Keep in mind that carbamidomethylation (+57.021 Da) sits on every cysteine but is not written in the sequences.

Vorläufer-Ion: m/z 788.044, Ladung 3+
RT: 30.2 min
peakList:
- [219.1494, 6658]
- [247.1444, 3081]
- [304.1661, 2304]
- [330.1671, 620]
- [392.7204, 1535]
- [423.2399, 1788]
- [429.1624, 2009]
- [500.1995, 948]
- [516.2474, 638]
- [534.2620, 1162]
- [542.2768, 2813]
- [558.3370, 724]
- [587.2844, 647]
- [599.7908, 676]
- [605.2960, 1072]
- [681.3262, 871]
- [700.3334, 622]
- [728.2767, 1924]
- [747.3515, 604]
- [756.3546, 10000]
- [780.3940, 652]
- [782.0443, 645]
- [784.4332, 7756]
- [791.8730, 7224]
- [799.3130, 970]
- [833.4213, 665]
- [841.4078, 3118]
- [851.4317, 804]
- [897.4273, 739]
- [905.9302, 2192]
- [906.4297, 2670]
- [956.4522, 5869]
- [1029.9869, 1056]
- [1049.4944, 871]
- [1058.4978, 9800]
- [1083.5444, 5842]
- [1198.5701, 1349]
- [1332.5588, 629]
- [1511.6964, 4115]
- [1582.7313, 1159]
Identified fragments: 558.3370: y5; 784.4332: y7; 392.7204: y7^2; 1083.5444: y10; 542.2768: y10^2; 1198.5701: y11; 599.7908: y11^2; 1511.6964: y14; 756.3546: y14^2; 1582.7313: y15; 791.8730: y15^2; 841.4078: y16^2; 905.9302: y17^2; 956.4522: y18^2; 1029.9869: y19^2; 1058.4978: y20^2; 247.1444: b2; 304.1661: b3; 681.3262: b6; 780.3940: b7; 851.4317: b8; 747.3515: y14-H2O^2; 1049.4944: y20-H2O^2; 833.4213: b8-H2O; 219.1494: a2; 782.0443: precursor-H2O^3; 330.1671: internal-TEV; 429.1624: internal-PTDD; 906.4297: y17^2 13C
Candidate: FVGFTEVAPTDDPSDPEGTKPR
Reliability: 99%
Modifications: none; Molecular formula: C104H156N26O37; Calculated monoisotopic mass: 2361.1125 Da; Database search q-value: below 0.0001; Organism: Ferrimicrobium acidiphilum; Neutral mass: 2361.110 Da; Residues the ladder does not order: F1-V2, P9-D11, P13-D15, P16-E17, G18-R22

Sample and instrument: Organism: Ferrimicrobium acidiphilum DSM 19497. Digest: trypsin. Data were collected with HCD fragmentation on Orbitrap Fusion.